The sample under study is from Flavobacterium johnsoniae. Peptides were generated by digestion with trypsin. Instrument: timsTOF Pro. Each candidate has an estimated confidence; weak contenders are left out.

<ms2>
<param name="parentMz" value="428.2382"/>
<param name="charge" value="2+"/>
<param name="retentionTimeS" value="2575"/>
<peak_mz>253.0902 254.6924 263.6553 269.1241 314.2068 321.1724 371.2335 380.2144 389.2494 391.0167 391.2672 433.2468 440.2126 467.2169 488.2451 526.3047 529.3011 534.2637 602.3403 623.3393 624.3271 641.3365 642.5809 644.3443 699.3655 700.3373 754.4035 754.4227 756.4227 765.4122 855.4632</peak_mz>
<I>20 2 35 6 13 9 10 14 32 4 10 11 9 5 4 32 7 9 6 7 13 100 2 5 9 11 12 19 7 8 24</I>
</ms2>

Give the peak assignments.
389.2494 y(3) | 526.3047 y(4) | 263.6553 y(4)^2+ | 641.3365 y(5) | 321.1724 y(5)^2+ | 754.4227 y(6) | 467.2169 b(4) | 371.2335 y(3)-H2O | 855.4632 precursor | 253.0902 int DH

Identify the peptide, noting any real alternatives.
#1 TLDHITR | probable

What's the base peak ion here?
m/z 641.3365 is due to y(5), that is, the last 5 residues (DHITR), charge 1+.